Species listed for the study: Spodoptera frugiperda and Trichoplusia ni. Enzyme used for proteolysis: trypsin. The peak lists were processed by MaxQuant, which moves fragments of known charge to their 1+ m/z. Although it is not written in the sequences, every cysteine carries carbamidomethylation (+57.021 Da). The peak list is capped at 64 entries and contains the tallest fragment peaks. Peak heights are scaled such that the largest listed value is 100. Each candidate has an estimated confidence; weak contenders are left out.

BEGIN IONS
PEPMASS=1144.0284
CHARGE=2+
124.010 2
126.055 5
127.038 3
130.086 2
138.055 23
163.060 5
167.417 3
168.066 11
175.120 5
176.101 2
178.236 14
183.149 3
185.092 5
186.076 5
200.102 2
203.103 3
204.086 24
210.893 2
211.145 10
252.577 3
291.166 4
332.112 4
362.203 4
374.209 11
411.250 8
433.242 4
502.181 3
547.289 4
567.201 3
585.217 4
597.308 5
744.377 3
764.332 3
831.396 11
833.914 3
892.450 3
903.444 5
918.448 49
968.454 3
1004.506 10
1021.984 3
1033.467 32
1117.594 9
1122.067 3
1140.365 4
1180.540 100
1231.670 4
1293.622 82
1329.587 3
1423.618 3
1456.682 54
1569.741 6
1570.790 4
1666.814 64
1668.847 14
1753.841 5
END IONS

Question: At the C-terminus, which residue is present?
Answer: Arginine, i.e. R.

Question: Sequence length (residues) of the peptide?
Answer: 20 amino acid residues.

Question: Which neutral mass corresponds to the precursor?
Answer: Using (m/z − 1.00728) × 2, the mass is 2286.042 Da.

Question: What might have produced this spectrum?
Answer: TTTDDSPLYIFDSSFGEHVR 99%

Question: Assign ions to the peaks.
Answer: y10 (1180.540); y11 (1293.622); y14 (1666.814); y12 (1456.682); y8 (918.448); y9 (1033.467); internal-PLY (374.209); y7 (831.396); internal-PL (211.145); y3 (411.250); y13 (1569.741); y1 (175.120); y5 (597.308); b2-H2O (185.092); y15 (1753.841); y14^2 (833.914); b2 (203.103); y6 (744.377); internal-PL-CO (183.149)

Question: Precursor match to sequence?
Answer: The expected m/z is 1144.0293, making the error -0.8 ppm.